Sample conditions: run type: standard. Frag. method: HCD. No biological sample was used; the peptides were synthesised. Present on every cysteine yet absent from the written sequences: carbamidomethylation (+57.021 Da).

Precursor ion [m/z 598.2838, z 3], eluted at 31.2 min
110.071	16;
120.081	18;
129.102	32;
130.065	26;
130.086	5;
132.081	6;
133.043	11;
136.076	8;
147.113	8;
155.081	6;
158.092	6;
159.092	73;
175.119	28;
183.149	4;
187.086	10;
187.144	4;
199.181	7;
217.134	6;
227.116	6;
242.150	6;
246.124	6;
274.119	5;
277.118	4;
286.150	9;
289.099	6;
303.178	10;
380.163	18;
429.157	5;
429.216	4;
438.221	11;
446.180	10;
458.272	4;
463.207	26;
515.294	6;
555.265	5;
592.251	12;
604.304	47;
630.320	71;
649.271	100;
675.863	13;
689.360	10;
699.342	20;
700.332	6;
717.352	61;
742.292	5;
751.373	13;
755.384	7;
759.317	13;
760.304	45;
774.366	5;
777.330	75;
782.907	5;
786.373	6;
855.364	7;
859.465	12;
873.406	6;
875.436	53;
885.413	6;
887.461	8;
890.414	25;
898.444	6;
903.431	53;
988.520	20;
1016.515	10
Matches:
#1 SRTLGDSWLQGECQR (confident, 99%)
Modified residues: only the fixed ones | Theoretical neutral mass: 1791.8322 Da | Matched intensity: 71% | Cleavages seen: 11 of 14 | Neutral mass: 1791.830 Da
Peak annotations: 649.271: y5; 777.330: y6; 159.092: imm. W; 630.320: b6; 717.352: b7; 903.431: b8; 875.436: a8; 760.304: y6-NH3; 175.119: y1; 463.207: y3; 890.414: y7; 988.520: a9; 699.342: b7-H2O; 380.163: y6-H2O 2+; 759.317: y6-H2O; 592.251: y4; 133.043: imm. C(cam); 303.178: y2; 446.180: y3-NH3; 689.360: a7; 1016.515: b9; 286.150: y2-NH3; 515.294: b5; 885.413: b8-H2O; 289.099: internal CQ; 158.092: y1-NH3; 700.332: b7-NH3; 246.124: internal SW-CO; 227.116: b2-NH3; 242.150: internal LQ; 274.119: internal SW; 458.272: b4